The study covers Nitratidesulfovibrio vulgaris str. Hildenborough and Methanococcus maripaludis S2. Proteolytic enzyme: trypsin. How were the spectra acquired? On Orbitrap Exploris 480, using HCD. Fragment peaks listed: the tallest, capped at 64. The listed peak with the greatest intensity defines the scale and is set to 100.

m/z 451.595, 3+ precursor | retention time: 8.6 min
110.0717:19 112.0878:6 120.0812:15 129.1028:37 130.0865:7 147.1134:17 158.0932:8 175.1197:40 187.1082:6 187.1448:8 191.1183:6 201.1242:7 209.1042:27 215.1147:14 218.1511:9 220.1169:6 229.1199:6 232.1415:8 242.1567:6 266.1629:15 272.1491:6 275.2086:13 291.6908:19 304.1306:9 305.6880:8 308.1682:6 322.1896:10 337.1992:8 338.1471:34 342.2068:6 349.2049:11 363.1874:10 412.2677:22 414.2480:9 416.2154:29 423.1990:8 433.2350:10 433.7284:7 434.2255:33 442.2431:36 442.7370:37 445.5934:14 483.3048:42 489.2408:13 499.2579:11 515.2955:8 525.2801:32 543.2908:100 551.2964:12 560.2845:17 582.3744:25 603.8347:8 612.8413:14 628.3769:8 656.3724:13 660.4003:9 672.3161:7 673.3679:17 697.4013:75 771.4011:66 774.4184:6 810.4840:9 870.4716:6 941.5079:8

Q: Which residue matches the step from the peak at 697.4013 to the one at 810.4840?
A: The spacing of 113.0827 matches leucine or isoleucine (L/I), whose residue mass is 113.0841.

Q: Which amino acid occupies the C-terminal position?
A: Lysine (K).

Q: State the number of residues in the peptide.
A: The peptide is 12 residues long.

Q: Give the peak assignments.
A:
y1: 147.1134
y2: 275.2086
y3: 412.2677
y4: 483.3048
y4++: 242.1567
y5: 582.3744
y5++: 291.6908
y6: 697.4013
y6++: 349.2049
y7: 810.4840
b4: 442.2431
b5: 543.2908
b5++: 272.1491
b6: 656.3724
b7: 771.4011
b8: 870.4716
b9: 941.5079
b11++: 603.8347
y1-H2O: 129.1028
y1-NH3: 130.0865
b5-H2O: 525.2801
a4: 414.2480
a5: 515.2955
a6: 628.3769
prec-H2O+++: 445.5934
int VT: 201.1242
int AH: 209.1042
int ID: 229.1199
int HK: 266.1629
int AHK: 337.1992
int DVAH: 423.1990
H immonium: 110.0717
R-NH3 immonium: 112.0878

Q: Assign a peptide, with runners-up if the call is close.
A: ERGVTIDVAHKK
Confidence: 99%
Probable second peptide in the scan: QTLANAER [z=2] - y1 175.1197, y4 489.2408, y5 560.2845, y6 673.3679, y7 774.4184